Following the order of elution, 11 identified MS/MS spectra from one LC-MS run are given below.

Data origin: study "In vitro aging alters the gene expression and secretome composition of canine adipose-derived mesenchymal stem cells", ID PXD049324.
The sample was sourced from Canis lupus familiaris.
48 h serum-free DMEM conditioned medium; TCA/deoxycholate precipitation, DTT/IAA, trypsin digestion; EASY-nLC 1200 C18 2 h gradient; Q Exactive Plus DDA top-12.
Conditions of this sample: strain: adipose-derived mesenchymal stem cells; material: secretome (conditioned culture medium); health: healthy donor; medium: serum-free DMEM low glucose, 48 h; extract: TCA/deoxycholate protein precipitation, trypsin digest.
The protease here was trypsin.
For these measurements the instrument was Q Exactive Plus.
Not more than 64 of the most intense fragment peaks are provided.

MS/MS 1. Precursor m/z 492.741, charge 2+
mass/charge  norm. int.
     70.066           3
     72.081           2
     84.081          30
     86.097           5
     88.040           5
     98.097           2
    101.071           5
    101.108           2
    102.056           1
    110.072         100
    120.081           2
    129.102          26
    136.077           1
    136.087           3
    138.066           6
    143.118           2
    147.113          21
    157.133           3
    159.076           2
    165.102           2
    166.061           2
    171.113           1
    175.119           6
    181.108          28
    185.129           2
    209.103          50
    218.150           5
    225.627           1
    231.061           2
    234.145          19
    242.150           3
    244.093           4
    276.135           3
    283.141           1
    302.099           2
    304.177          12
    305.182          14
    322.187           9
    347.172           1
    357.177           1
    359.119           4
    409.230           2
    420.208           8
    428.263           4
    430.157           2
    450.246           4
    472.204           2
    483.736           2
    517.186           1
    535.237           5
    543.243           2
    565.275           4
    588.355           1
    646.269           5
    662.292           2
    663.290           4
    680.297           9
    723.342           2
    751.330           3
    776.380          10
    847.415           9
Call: HAIQDDASK
Estimated probability: 99%
Other contenders: -
Peak labels: 110.07 -> imm. H, 209.10 -> b2, 84.08 -> imm. K-NH3, 181.11 -> a2, 129.10 -> y1-H2O, 147.11 -> y1, 234.15 -> y2, 305.18 -> y3, 304.18 -> b3-H2O, 776.38 -> y7, 847.42 -> y8, 680.30 -> b6, 322.19 -> b3, 420.21 -> y4, 101.07 -> imm. Q, 86.10 -> imm. L/I, 88.04 -> imm. D, 535.24 -> y5, 646.27 -> y6-NH3, 663.29 -> y6, 565.28 -> b5, 450.25 -> b4, 359.12 -> QDD internal, 244.09 -> QD internal, 242.15 -> IQ internal, 157.13 -> AI-CO internal, 751.33 -> b7, 101.11 -> imm. K, 231.06 -> DD internal, 430.16 -> QDDA internal, 472.20 -> IQDD internal, 159.08 -> AS internal, 302.10 -> DDA internal, 723.34 -> a7, 662.29 -> b6-H2O, 185.13 -> AI internal, 483.74 -> precursor-H2O 2+, 357.18 -> IQD internal, 283.14 -> b5 2+, 225.63 -> b4 2+

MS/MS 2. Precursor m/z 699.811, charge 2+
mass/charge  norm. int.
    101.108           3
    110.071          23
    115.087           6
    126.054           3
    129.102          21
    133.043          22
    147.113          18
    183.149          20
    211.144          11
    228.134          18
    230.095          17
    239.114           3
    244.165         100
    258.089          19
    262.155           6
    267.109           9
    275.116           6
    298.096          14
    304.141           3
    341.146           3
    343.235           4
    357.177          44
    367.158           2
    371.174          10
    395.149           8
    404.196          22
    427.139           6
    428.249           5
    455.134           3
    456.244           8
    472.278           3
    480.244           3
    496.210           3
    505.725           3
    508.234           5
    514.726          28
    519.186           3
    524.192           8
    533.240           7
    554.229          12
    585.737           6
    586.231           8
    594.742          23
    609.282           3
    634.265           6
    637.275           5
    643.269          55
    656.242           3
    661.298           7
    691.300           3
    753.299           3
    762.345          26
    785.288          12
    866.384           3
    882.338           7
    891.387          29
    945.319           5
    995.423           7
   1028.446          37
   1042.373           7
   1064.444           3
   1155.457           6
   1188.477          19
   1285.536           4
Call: LPC(cam)HETQEC(cam)PK
Estimated probability: 99%
Other contenders: -
Peak labels: 244.17 -> y2, 643.27 -> y10 2+, 1028.45 -> y8, 891.39 -> y7, 514.73 -> y8 2+, 762.35 -> y6, 594.74 -> y9 2+, 110.07 -> imm. H, 133.04 -> imm. C(cam), 404.20 -> y3, 129.10 -> y1-H2O, 183.15 -> a2, 258.09 -> PC(cam) internal, 1188.48 -> y9, 147.11 -> y1, 230.10 -> PC(cam)-CO internal, 298.10 -> C(cam)H internal, 211.14 -> b2, 371.17 -> b3, 267.11 -> HE internal, 586.23 -> y9-NH3 2+, 524.19 -> PC(cam)HE internal, 395.15 -> PC(cam)H internal, 661.30 -> y5, 533.24 -> y4, 995.42 -> b8, 634.27 -> y10-H2O 2+, 427.14 -> C(cam)HE internal, 1155.46 -> b9, 585.74 -> y9-H2O 2+, 637.28 -> b5, 508.23 -> b4, 1285.54 -> y10, 519.19 -> TQEC(cam) internal, 866.38 -> b7, 753.30 -> PC(cam)HETQ internal, 101.11 -> imm. K, 691.30 -> precursor-NH3 2+, 239.11 -> HE-CO internal, 609.28 -> a5, 505.73 -> y8-H2O 2+

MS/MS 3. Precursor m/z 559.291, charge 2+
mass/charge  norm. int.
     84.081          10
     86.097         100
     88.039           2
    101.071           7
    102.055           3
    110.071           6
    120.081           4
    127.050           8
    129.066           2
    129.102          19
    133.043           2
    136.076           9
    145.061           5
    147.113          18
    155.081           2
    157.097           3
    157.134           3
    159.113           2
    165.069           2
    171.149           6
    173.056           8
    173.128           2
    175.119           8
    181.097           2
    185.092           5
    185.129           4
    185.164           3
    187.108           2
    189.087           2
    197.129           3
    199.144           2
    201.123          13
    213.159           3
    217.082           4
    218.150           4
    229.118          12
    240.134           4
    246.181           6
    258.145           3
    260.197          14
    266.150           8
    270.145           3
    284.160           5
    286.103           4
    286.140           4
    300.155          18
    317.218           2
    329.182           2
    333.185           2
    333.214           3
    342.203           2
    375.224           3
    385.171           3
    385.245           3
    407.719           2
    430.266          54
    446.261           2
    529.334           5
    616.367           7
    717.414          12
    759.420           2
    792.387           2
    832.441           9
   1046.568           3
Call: GDLDTSVPSVK
Estimated probability: 99%
Other contenders: -
Peak labels: 86.10 -> imm. L/I, 430.27 -> y4, 129.10 -> y1-H2O, 147.11 -> y1, 201.12 -> DL-CO internal, 229.12 -> DL internal, 717.41 -> y7, 84.08 -> imm. K-NH3, 832.44 -> y8, 266.15 -> SVP-H2O internal, 173.06 -> b2, 616.37 -> y6, 246.18 -> y2, 284.16 -> SVP internal, 529.33 -> y5, 185.09 -> PS internal, 145.06 -> a2, 286.14 -> b3, 217.08 -> DT internal, 258.15 -> a3, 197.13 -> VP internal, 333.21 -> y3, 157.10 -> PS-CO internal, 189.09 -> TS internal, 88.04 -> imm. D, 407.72 -> y8-H2O 2+, 159.11 -> SV-CO internal, 187.11 -> SV internal

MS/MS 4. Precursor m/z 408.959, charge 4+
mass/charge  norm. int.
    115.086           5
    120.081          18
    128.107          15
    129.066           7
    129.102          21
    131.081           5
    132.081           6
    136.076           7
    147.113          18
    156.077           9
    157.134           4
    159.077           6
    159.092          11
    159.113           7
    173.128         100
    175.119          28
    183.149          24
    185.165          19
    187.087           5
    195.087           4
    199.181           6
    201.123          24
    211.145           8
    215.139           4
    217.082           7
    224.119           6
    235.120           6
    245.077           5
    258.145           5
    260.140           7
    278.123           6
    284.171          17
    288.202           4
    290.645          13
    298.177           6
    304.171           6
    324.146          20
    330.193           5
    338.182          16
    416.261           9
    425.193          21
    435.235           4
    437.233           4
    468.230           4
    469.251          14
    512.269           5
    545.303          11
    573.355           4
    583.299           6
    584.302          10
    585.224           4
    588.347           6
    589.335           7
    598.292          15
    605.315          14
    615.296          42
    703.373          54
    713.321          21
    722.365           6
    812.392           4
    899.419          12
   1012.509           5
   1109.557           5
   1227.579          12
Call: VTWHPLSVDEGQHK
Estimated probability: 99%
Other contenders: -
Peak labels: 173.13 -> a2, 615.30 -> y11-NH3 2+, 201.12 -> b2, 129.10 -> y1-H2O, 425.19 -> TWH internal, 713.32 -> y6, 147.11 -> y1, 284.17 -> y2, 598.29 -> y5, 469.25 -> y4, 290.65 -> y5-H2O 2+, 899.42 -> y8, 159.09 -> imm. W, 298.18 -> PLS internal, 1109.56 -> y10, 512.27 -> PLSVD internal, 1012.51 -> y9, 812.39 -> y7, 435.24 -> HPLS internal

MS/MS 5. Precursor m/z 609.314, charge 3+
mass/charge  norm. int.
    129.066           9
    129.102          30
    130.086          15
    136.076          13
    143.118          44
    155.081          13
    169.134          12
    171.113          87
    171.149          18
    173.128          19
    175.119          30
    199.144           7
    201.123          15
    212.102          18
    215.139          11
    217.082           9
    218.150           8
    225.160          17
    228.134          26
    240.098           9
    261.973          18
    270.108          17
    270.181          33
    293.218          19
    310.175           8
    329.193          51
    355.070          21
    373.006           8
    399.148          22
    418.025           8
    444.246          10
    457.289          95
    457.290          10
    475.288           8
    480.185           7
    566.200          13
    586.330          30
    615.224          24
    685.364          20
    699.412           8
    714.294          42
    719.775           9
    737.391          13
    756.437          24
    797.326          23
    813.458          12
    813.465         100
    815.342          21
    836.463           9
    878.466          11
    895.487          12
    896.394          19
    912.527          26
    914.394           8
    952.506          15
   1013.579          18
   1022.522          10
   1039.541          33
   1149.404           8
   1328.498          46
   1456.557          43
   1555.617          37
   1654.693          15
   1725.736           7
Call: VPGDESEVTVGGLEPGRK
Estimated probability: 90%
Other contenders: -
Peak labels: 457.29 -> y4, 714.29 -> b7, 129.10 -> y1-H2O, 586.33 -> y5, 912.53 -> y9, 228.13 -> GGL internal, 756.44 -> y7, 615.22 -> PGDESE internal, 399.15 -> PGDE internal, 896.39 -> b9-H2O, 1013.58 -> y10, 270.11 -> PGD internal, 130.09 -> y1-NH3, 813.46 -> y8, 169.13 -> a2, 699.41 -> y6

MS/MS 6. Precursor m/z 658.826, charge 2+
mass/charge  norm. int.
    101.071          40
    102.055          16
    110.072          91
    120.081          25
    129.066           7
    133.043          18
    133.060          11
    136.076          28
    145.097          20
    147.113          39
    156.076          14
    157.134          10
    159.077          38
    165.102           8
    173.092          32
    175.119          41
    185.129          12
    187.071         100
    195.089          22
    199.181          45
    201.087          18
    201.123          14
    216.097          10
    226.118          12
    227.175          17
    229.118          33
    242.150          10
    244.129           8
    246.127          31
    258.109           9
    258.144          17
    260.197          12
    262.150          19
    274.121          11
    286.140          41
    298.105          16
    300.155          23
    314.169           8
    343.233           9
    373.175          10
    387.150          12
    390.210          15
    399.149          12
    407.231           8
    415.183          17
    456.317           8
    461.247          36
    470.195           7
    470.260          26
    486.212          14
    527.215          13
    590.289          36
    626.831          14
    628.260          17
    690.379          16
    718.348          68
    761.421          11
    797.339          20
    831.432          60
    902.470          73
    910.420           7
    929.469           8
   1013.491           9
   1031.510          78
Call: DAVEALQEAQSR
Estimated probability: 99%
Other contenders: -
Peak labels: 187.07 -> b2, 1031.51 -> y9, 902.47 -> y8, 718.35 -> y6, 831.43 -> y7, 175.12 -> y1, 286.14 -> b3, 101.07 -> imm. Q, 159.08 -> a2, 461.25 -> y4, 590.29 -> y5, 229.12 -> VE internal, 173.09 -> EA-CO internal, 300.16 -> AVE internal, 262.15 -> y2, 201.09 -> EA internal, 415.18 -> b4, 258.14 -> a3, 102.06 -> imm. E, 390.21 -> y3, 201.12 -> VE-CO internal, 185.13 -> AL internal, 216.10 -> QS internal, 157.13 -> AL-CO internal, 242.15 -> LQ internal, 258.11 -> QE internal, 1013.49 -> y9-H2O, 314.17 -> EAL internal, 910.42 -> b9-NH3

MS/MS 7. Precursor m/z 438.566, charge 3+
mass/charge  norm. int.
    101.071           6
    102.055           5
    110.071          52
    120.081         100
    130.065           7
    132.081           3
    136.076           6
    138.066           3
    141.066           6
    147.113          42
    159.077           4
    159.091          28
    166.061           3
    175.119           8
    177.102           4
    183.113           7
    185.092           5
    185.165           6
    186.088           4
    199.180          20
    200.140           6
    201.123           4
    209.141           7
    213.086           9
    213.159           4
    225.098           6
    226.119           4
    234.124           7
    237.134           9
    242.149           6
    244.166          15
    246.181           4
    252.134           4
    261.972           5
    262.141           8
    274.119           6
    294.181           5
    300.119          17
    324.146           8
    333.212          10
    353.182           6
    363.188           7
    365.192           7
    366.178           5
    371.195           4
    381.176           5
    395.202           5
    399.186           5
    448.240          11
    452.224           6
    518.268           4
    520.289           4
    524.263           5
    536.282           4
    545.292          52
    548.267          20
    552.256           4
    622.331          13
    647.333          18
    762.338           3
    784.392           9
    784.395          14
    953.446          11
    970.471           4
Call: NIHSLGFPDSVK
Estimated probability: 99%
Other contenders: -
Peak labels: 120.08 -> imm. F, 110.07 -> imm. H, 545.29 -> y5, 147.11 -> y1, 300.12 -> PDS internal, 622.33 -> b6, 448.24 -> y4, 333.21 -> y3, 213.09 -> PD internal, 365.19 -> b3, 183.11 -> SL-H2O internal, 200.14 -> a2, 452.22 -> b4, 225.10 -> HS internal, 395.20 -> HSLG internal, 185.09 -> PD-CO internal, 399.19 -> PDSV internal, 201.12 -> SL internal, 246.18 -> y2

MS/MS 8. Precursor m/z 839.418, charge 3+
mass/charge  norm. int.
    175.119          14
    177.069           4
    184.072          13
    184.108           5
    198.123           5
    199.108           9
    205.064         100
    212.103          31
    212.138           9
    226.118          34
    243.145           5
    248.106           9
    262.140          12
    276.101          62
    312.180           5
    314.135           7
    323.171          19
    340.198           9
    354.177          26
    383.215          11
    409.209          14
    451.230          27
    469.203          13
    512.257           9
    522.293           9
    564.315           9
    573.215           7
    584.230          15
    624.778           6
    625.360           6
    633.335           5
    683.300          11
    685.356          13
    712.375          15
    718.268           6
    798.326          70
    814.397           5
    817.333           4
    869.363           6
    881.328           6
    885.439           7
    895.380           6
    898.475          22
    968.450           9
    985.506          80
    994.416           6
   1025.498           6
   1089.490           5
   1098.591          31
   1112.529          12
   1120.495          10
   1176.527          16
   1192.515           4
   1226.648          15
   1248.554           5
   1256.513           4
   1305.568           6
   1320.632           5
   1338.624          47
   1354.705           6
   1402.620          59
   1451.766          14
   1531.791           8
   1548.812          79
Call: VAPQQDDVDPPQQISVSSLEAHR
Estimated probability: 98%
Other contenders: -
Peak labels: 985.51 -> y9, 1548.81 -> y14, 1098.59 -> y10, 451.23 -> PPQQ internal, 354.18 -> PQQ internal, 898.48 -> y8, 323.17 -> PPQ internal, 1226.65 -> y11, 584.23 -> PQQDD internal, 712.38 -> y6, 1451.77 -> y13, 175.12 -> y1, 469.20 -> PQQD internal, 683.30 -> PQQDDV internal, 383.22 -> y3, 512.26 -> y4, 564.32 -> PPQQI internal, 1531.79 -> y14-NH3, 1354.71 -> y12, 312.18 -> y2
Probably co-isolated: M(ox)GAPESGM(ox)AEYLFDK, charge 2, m/z 839.36; its peaks: 205.06 -> b2, 262.14 -> y2, 276.10 -> b3, 409.21 -> y3, 522.29 -> y4, 685.36 -> y5, 814.40 -> y6, 885.44 -> y7, 1089.49 -> y9, 1176.53 -> y10, 1305.57 -> y11, 1402.62 -> y12

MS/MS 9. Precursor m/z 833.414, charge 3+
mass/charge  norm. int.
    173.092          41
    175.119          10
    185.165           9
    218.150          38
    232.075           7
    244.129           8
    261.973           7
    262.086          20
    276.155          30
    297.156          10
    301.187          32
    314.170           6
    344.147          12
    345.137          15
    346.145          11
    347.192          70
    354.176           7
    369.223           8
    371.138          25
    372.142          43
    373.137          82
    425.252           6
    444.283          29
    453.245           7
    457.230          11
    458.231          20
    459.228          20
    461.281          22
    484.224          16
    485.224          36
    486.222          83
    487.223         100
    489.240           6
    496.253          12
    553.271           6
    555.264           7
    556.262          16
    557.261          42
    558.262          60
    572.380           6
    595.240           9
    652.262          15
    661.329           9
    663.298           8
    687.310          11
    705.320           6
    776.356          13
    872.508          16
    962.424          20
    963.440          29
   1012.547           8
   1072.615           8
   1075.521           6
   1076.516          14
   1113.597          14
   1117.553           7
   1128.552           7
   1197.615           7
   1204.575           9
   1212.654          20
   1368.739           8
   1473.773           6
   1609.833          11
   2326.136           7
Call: TAADC(cam)GALQHC(cam)LQTVWNKPTVK
Estimated probability: 90%
Other contenders: -
Peak labels: 173.09 -> b2, 444.28 -> y4, 872.51 -> y7, 1076.52 -> b19 2+, 244.13 -> b3, 1072.62 -> y9, 2326.14 -> y20, 1473.77 -> y12, 572.38 -> y5

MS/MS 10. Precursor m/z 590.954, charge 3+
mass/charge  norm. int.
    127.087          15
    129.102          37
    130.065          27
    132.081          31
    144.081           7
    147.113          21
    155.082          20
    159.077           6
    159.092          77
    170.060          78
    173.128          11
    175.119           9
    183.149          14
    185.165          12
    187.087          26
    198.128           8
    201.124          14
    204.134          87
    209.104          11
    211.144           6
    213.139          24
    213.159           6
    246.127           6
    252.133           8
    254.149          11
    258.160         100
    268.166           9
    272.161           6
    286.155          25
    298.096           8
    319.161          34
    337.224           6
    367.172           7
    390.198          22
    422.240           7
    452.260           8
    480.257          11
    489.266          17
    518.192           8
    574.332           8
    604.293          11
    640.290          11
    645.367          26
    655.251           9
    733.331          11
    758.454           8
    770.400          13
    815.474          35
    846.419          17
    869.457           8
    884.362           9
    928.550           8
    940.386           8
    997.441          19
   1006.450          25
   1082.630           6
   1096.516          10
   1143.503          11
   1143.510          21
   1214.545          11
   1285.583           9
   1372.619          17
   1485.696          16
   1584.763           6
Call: WVLSAAHC(cam)LEDVADGK
Estimated probability: 99%
Other contenders: -
Peak labels: 258.16 -> a2, 204.13 -> y2, 159.09 -> imm. W, 129.10 -> y1-H2O, 319.16 -> y3, 187.09 -> y4-NH3 2+, 1006.45 -> y9, 286.16 -> b2, 390.20 -> y4, 147.11 -> y1, 1143.51 -> y10, 846.42 -> y8, 489.27 -> y5, 1372.62 -> y13, 1485.70 -> y14, 201.12 -> LS internal, 185.17 -> VL-CO internal, 604.29 -> y6, 733.33 -> y7, 209.10 -> AH internal, 254.15 -> LSA-H2O internal, 173.13 -> LS-CO internal, 1214.55 -> y11, 1285.58 -> y12, 298.10 -> HC(cam) internal, 518.19 -> C(cam)LED internal, 367.17 -> y7 2+, 159.08 -> SA internal, 213.16 -> VL internal, 1584.76 -> y15, 272.16 -> LSA internal

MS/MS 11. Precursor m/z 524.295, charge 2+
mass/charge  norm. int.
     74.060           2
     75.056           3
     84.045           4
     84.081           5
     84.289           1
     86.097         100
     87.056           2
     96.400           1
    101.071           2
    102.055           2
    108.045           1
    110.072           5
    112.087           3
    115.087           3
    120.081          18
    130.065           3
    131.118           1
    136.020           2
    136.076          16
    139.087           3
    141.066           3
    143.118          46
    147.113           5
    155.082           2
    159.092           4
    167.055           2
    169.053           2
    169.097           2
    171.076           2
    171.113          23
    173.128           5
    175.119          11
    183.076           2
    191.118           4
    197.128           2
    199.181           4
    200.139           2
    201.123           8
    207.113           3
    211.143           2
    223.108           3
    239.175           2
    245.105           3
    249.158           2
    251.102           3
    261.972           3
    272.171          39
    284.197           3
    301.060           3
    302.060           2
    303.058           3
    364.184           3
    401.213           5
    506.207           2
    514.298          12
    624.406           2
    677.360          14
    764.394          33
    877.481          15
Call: GILSYLEPR
Estimated probability: 99%
Other contenders: -
Peak labels: 86.10 -> imm. L/I, 143.12 -> a2, 272.17 -> y2, 764.39 -> y6, 171.11 -> b2, 136.08 -> imm. Y, 877.48 -> y7, 677.36 -> y5, 514.30 -> y4, 175.12 -> y1, 201.12 -> LS internal, 401.21 -> y3, 173.13 -> LS-CO internal, 84.05 -> imm. E-H2O, 251.10 -> SY internal, 223.11 -> SY-CO internal, 284.20 -> b3, 364.18 -> LSY internal, 112.09 -> imm. R-NH3, 102.06 -> imm. E